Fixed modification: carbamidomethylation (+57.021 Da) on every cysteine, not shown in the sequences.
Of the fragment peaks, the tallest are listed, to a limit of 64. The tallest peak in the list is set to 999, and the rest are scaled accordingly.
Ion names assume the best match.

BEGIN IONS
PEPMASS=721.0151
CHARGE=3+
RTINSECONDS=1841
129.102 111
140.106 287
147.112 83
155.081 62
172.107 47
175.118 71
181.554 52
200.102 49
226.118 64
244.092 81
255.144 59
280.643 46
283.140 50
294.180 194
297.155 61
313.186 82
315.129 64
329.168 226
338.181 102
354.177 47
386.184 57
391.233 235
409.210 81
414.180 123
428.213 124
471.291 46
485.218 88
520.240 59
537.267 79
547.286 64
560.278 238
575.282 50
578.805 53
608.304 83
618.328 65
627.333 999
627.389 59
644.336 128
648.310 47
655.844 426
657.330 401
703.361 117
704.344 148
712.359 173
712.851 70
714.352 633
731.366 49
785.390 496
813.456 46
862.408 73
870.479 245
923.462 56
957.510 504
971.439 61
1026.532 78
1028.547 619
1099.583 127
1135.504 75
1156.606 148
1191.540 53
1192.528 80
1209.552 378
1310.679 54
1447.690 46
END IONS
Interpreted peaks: y1 +R at 175.118 | y6 at 560.278 | y6^2+ at 280.643 | y7 +P at 657.330 | y7^2+ at 329.168 | y8 +G at 714.352 | y9 +A at 785.390 | y11 +GK(+56.03) at 1026.532 | b7 at 731.366 | b8 +M at 862.408 | b11 +SGE at 1135.504 | b12 +G at 1192.528 | b14 +K(+56.03)A at 1447.690 | b3-H2O at 313.186 | AGP internal at 226.118 | GEG internal at 244.092 | GEGK(+56.03) internal at 428.213
Candidates:
* KTTQSGQMSGEGK(+56.03)AGPPGGSSR - 40%

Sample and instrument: The study covers Escherichia coli and Homo sapiens. Peptides were generated by digestion with trypsin. Acquisition details: instrument Orbitrap Eclipse, fragmentation HCD.